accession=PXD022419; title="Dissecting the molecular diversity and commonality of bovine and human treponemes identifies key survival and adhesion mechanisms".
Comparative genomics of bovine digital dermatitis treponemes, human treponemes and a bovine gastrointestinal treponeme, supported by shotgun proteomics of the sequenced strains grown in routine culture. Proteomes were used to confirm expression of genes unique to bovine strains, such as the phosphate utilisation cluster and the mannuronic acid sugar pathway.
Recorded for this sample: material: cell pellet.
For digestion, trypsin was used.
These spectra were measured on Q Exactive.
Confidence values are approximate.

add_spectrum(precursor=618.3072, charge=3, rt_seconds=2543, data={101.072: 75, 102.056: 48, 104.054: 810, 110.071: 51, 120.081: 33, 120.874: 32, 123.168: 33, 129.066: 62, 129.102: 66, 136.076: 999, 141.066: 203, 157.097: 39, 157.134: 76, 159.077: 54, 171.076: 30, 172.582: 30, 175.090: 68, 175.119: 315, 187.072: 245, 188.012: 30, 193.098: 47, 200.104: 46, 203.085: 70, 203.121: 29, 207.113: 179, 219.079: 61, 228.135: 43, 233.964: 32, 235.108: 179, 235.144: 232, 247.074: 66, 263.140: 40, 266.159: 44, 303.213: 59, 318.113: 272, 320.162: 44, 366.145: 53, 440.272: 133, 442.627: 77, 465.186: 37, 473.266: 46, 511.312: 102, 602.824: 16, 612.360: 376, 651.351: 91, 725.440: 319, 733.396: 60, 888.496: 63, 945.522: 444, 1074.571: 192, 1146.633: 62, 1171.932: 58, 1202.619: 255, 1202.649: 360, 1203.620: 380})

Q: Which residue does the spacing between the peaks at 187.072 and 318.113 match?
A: Spacing 131.041 -> methionine (M), residue mass 131.040.

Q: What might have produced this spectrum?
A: ADMAYVGAEGYLTAHKR, 99%

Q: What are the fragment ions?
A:
* 101.072 = int(GA-CO)
* 102.056 = imm(E)
* 104.054 = imm(M)
* 110.071 = imm(H)
* 129.066 = int(GA)
* 129.102 = int(VG-CO)
* 136.076 = imm(Y)
* 157.097 = int(VG)
* 159.077 = a2+
* 175.090 = int(MA-CO)
* 175.119 = y1+
* 187.072 = b2+
* 203.085 = int(MA)
* 207.113 = int(AY-CO)
* 219.079 = int(DM-CO)
* 228.135 = int(VGA)
* 235.108 = int(AY)
* 235.144 = int(YV-CO)
* 247.074 = int(DM)
* 263.140 = int(YV)
* 266.159 = int(HK)
* 303.213 = y2+
* 318.113 = b3+
* 320.162 = int(YVG)
* 366.145 = int(MAY)
* 440.272 = y3+
* 473.266 = y8++
* 511.312 = y4+
* 612.360 = y5+
* 651.351 = y12++
* 725.440 = y6+
* 888.496 = y7+
* 945.522 = y8+
* 1074.571 = y9+
* 1202.619 = y11+

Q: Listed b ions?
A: b2 and b3.

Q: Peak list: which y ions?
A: y1, y2, y3, y4, y5, y6, y7, y8, y9, y11 and y12.

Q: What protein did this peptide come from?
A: Phosphate/phosphite/phosphonate ABC transporter, periplasmic binding protein (HMPREF9195_00024, A0AA87TFY4, Treponema medium), residues 98 to 114.